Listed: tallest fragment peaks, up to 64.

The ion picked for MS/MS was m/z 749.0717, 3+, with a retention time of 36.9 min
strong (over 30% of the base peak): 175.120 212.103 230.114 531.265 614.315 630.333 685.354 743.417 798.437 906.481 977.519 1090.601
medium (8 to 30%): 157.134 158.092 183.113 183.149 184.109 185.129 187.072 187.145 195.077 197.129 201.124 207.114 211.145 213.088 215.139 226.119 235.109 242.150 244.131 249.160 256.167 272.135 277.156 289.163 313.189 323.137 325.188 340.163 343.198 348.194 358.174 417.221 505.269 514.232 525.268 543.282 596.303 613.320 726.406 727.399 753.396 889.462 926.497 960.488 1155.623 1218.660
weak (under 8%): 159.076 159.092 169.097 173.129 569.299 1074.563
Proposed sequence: ADDKLAALQTQLAYLVNQNR, very high
PTMs: none; Chemical formula: C97H161N29O32; Monoisotopic mass: 2244.1862 Da; Bond coverage: 16 of 19; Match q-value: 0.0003; Source protein: Uncharacterized protein (NITMOv2_2039, A0A0K2GBX7); Order not fixed by the main ion series: A1-D2, D3-L5
Labelled peaks:
157.134  internal LA-CO
158.092  y1-NH3
159.076  a2
175.120  y1
185.129  internal LA
187.072  b2
207.114  internal AY-CO
212.103  internal QT-H2O
230.114  internal QT
235.109  internal AY
242.150  internal LQ
244.131  internal DK
249.160  internal YL-CO
256.167  internal LAA
272.135  y2-NH3
277.156  internal YL
289.163  y2
313.189  internal ALQ
325.188  internal LQT-H2O
340.163  internal QTQ-H2O
343.198  internal LQT
348.194  internal LAY
358.174  internal QTQ
417.221  y3
505.269  b10-H2O(2+)
525.268  b5-H2O
531.265  y4
543.282  b5
569.299  b11-H2O(2+)
596.303  b6-H2O
614.315  b6
630.333  y5
685.354  b7
743.417  y6
798.437  b8
889.462  y7-NH3
906.481  y7
926.497  b9
960.488  y8-NH3
977.519  y8
1090.601  y9
1218.660  y10

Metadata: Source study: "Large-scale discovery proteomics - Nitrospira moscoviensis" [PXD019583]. Sample origin: Nitrospira moscoviensis. Recorded for this sample: strain: M-1; genome: NZ_CP011801.1; material: cells; medium: NOB mineral salts medium with nitrite; setting: membrane bioreactor, steady state; extract: membrane protein fraction (DDM solubilised). Proteolysis was carried out with trypsin. MS used: Q Exactive.